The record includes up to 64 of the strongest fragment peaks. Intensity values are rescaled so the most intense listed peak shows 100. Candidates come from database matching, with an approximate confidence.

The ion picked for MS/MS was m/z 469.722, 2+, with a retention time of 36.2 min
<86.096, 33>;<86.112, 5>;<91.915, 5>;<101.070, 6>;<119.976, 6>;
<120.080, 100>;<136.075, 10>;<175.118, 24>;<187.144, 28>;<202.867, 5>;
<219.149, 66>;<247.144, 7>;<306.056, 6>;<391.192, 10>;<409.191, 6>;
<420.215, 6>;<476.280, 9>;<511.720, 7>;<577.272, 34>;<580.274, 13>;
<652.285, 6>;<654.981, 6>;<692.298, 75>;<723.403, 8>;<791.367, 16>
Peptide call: FVDWTDR (99%)
Elemental formula: C43H59N11O13; Intensity explained: 67%; Bonds covered: 5 of 6; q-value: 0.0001; Observed mass: 937.429 Da
Interpreted peaks:
<86.096, 33> = unassigned;<86.112, 5> = unassigned;<91.915, 5> = unassigned;<101.070, 6> = unassigned;<119.976, 6> = unassigned;
<120.080, 100> = Imm-F;<136.075, 10> = unassigned;<175.118, 24> = y1;<187.144, 28> = unassigned;<202.867, 5> = unassigned;
<219.149, 66> = a2;<247.144, 7> = b2;<306.056, 6> = unassigned;<391.192, 10> = y3;<409.191, 6> = unassigned;
<420.215, 6> = unassigned;<476.280, 9> = unassigned;<511.720, 7> = unassigned;<577.272, 34> = y4;<580.274, 13> = unassigned;
<652.285, 6> = unassigned;<654.981, 6> = unassigned;<692.298, 75> = y5;<723.403, 8> = unassigned;<791.367, 16> = y6

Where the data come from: The specimen is from Arabidopsis thaliana. Experimental condition: material: seedlings; time: 1 week old; genotype: wild type; treatment: GFP-Trap pull-down; extract: GFP-Trap immunoprecipitate, on-bead digest. Digestion enzyme: trypsin. For these measurements the instrument was Orbitrap Eclipse and fragmentation was done by HCD.